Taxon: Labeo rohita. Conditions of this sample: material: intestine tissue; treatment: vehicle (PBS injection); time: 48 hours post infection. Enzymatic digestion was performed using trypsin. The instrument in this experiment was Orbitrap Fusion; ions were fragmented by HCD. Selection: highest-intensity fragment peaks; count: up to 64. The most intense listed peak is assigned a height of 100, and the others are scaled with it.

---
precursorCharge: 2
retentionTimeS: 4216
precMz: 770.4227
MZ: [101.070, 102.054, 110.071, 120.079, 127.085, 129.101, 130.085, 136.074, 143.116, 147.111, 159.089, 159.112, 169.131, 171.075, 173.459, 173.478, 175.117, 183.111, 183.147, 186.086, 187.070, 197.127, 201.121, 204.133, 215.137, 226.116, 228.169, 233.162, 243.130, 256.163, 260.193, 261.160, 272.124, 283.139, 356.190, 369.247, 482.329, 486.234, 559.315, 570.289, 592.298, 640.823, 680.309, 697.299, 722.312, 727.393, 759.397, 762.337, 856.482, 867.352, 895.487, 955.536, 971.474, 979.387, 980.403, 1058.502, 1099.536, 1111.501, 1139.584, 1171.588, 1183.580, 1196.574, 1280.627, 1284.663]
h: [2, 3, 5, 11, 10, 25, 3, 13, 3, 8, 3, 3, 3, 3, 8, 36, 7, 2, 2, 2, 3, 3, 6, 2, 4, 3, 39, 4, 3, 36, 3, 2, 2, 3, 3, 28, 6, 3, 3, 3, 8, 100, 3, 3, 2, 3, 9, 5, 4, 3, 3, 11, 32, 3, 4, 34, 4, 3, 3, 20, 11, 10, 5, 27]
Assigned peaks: 175.12 = y1 +R, 759.40 = y7, 971.47 = y9 +PD, 486.23 = y9^2, 1058.50 = y10 +S, 1171.59 = y11 +L, 1284.66 = y12 +L, 256.16 = b2 +(+57.02)-VV, 369.25 = b3 +L, 482.33 = b4 +L, 129.10 = a1, 228.17 = a2, 183.11 = LS-18 internal, 187.07 = GE internal, 201.12 = LS internal, 102.05 = imm(E)
Peptide matches: {"(+57.02)-VVLLSPDGEEVAVR": 0.35}
Observed mass: 1538.831 Da